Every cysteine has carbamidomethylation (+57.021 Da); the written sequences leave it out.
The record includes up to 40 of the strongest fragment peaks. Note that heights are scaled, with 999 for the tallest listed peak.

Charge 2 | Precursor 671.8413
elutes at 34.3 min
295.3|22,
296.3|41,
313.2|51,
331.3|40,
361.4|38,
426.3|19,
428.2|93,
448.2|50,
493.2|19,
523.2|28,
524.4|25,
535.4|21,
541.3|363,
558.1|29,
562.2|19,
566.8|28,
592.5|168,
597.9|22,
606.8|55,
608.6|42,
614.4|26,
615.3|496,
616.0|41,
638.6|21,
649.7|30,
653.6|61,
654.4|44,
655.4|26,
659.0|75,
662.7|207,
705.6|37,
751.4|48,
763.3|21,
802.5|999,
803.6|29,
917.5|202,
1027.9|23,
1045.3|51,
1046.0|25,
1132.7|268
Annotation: 361.4: y2+ +WR, 448.2: y3+ +S, 535.4: y4+ +S, 592.5: y5+ +G, 705.6: y6+ +I, 802.5: y7+ +P, 917.5: y8+ +D, 1132.7: y10+ +SQ, 566.8: y10++, 615.3: y11++ +P, 426.3: b4+, 541.3: b5+ +D, 751.4: b7+ +PI, 662.7: precursor-H2O++, 803.6: y7+ isotope
Shortlist: {"LPSQDPIGSSWR": "very strong, 99%"}
Chemical formula: C59H91N17O19
Theoretical neutral mass: 1341.6677 Da
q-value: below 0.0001
Neutral mass: 1341.668 Da
Order taken from the database: S3-Q4, W11-R12

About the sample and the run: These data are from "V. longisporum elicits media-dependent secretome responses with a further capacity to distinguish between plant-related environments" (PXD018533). Taxonomy: Verticillium longisporum. The proteins were cleaved with trypsin. Instrument used: LTQ Orbitrap Velos. Fragmentation used: CID. Fragment tolerance: 0.5 m/z.